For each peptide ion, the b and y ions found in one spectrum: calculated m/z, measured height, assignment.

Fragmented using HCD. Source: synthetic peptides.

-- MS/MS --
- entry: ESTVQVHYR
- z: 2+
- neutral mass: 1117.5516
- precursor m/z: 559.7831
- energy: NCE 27
(175.1190,15)(y1) (217.0819,8)(b2) (318.1296,17)(b3) (338.1823,36)(y2) (351.6877,10)(y5^2)
(401.2219,20)(y6^2) (417.1980,7)(b4) (451.7458,43)(y7^2) (475.2412,72)(y3) (495.2618,29)(y8^2)
(545.2566,7)(b5) (574.3096,65)(y4) (644.3250,4)(b6) (702.3682,100)(y5) (781.3839,7)(b7)
(801.4366,28)(y6) (902.4843,20)(y7) (944.4472,3)(b8) (989.5163,3)(y8)

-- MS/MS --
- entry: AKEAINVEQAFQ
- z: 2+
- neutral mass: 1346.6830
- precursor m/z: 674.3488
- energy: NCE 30
(147.0764,100)(y1) (200.1394,5)(b2) (294.1448,48)(y2) (329.1819,3)(b3) (365.1819,6)(y3)
(400.2191,6)(b4) (492.2614,6)(b9^2) (493.2405,5)(y4) (513.3031,13)(b5) (527.7800,5)(b10^2)
(622.2831,4)(y5) (627.3461,6)(b6) (721.3515,2)(y6) (726.4145,14)(b7) (835.3945,2)(y7)
(855.4570,9)(b8) (983.5156,11)(b9) (1019.5156,1)(y9) (1054.5527,29)(b10) (1201.6212,14)(b11)

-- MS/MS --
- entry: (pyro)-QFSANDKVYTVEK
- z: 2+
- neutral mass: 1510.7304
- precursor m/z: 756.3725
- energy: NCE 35
(147.1128,90)(y1) (259.1077,20)(b2) (276.1554,100)(y2) (346.1397,80)(b3) (375.2238,41)(y3)
(417.1768,25)(b4) (433.7527,5)(y7^2) (476.2715,51)(y4) (491.2662,7)(y8^2) (531.2198,15)(b5)
(548.2877,12)(y9^2) (569.2642,8)(b10^2) (583.8062,10)(y10^2) (627.3223,16)(y11^2) (639.3348,71)(y5)
(646.2467,32)(b6) (738.4033,41)(y6) (774.3417,12)(b7) (866.4982,24)(y7) (873.4101,77)(b8)
(981.5251,30)(y8) (1036.4734,24)(b9) (1095.5681,20)(y9) (1137.5211,12)(b10) (1166.6052,6)(y10)
(1236.5895,4)(b11) (1253.6372,5)(y11)

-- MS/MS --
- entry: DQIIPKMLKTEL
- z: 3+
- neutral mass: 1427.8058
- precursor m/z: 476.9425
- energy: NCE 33
(132.1019,13)(y1) (244.0928,44)(b2) (261.1445,1)(y2) (357.1768,9)(b3) (362.1922,2)(y3)
(367.7095,1)(y6^2) (431.7570,8)(y7^2) (470.2702,7)(b8^2) (480.2834,100)(y8^2) (490.2871,11)(y4)
(536.8254,18)(y9^2) (593.3674,5)(y10^2) (734.4117,14)(y6) (862.5067,6)(y7) (959.5594,15)(y8)

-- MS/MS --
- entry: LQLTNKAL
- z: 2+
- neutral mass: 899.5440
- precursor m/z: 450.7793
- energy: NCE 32
(132.1019,15)(y1) (203.1390,9)(y2) (242.1499,100)(b2) (331.2340,28)(y3) (355.2340,7)(b3)
(385.2320,31)(b7^2) (445.2769,16)(y4) (546.3246,35)(y5) (659.4086,58)(y6) (769.4567,13)(b7)
(787.4672,56)(y7)

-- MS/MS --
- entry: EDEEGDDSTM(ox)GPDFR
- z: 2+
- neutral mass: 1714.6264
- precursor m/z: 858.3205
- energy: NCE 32
(175.1190,17)(y1) (245.0768,33)(b2) (322.1874,100)(y2) (374.1194,21)(b3) (420.1895,1)(y7^2)
(437.2143,4)(y3) (503.1620,3)(b4) (534.2671,21)(y4) (560.1835,1)(b5) (591.2885,78)(y5)
(607.2432,1)(y11^2) (675.2104,2)(b6) (738.3239,26)(y6) (839.3716,21)(y7) (926.4036,31)(y8)
(1041.4305,25)(y9) (1156.4575,12)(y10) (1213.4790,45)(y11) (1342.5216,12)(y12) (1471.5642,3)(y13)

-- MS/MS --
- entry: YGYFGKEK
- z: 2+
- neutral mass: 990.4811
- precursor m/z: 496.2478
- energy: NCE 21
(147.1128,18)(y1) (221.0921,56)(b2) (276.1554,5)(y2) (384.1554,39)(b3) (386.2054,54)(y6^2)
(414.7162,37)(y7^2) (461.2718,56)(y4) (531.2238,8)(b4) (608.3402,100)(y5) (716.3402,4)(b6)
(771.4036,76)(y6) (828.4250,95)(y7) (845.3828,23)(b7)